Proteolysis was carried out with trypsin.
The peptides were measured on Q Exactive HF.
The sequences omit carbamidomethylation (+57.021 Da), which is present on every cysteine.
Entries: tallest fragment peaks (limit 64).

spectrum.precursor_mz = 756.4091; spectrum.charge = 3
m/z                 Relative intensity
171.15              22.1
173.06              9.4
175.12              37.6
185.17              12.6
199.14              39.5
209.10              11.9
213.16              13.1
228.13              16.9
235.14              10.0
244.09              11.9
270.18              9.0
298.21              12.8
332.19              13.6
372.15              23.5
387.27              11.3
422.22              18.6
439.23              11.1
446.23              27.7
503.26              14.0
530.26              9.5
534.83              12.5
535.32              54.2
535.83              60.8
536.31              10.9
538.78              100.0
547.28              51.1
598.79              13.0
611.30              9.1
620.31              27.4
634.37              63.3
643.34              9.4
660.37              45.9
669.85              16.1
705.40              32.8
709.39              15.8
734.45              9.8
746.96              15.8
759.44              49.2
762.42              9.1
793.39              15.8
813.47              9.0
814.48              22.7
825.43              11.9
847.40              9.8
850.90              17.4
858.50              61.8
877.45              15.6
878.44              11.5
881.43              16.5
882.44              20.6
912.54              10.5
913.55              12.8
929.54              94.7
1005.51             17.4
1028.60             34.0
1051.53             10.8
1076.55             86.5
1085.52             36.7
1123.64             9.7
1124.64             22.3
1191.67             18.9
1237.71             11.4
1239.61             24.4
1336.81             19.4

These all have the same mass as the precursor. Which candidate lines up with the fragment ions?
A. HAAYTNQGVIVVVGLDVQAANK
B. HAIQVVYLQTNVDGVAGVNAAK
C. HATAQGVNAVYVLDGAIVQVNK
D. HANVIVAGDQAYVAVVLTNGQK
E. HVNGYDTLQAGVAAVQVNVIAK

Choose D, HANVIVAGDQAYVAVVLTNGQK.

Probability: 0.99
Fragment matches:
mz,ion
332.19,y3
446.23,y4
547.28,y5
660.37,y6
759.44,y7
858.50,y8
929.54,y9
1028.60,y10
1191.67,y11
209.10,b2
422.22,b4
634.37,b6
705.40,b7
762.42,b8
877.45,b9
439.23,b9^2+
1005.51,b10
503.26,b10^2+
1076.55,b11
538.78,b11^2+
1239.61,b12
620.31,b12^2+
669.85,b13^2+
530.26,y5-17
643.34,y6-17
611.30,b12-18^2+
171.15,int VV-28
173.06,int GD
185.17,int VI-28
199.14,int VV
213.16,int VI
228.13,int VAG
244.09,int DQ
270.18,int VAV
372.15,int AGDQ